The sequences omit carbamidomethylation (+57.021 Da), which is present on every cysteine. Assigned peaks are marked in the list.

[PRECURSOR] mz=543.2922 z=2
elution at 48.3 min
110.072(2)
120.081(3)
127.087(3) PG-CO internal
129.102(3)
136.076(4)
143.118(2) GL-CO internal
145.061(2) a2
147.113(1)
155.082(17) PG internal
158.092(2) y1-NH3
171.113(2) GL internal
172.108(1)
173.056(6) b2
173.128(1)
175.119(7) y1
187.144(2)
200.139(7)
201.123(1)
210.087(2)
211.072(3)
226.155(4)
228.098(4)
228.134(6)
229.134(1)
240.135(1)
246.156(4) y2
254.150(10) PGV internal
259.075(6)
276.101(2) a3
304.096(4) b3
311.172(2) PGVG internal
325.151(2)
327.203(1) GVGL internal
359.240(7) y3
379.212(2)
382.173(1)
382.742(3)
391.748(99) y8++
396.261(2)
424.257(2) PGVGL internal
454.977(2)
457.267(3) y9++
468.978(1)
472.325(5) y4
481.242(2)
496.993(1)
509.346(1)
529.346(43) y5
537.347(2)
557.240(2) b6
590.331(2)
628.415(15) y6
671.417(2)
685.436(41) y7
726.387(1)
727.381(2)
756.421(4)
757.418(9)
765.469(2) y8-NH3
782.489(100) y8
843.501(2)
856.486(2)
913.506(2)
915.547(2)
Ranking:
- N[Deamidated]GMPGVGLLAR, probability 0.99
Modified residues: deamidation on N1
Calculated mass: 1084.5699 Da
Mass error: -0.1 ppm
Bond coverage: 9 of 10

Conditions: The sample comes from Homo sapiens. Proteolysis: trypsin. Acquired with HCD fragmentation.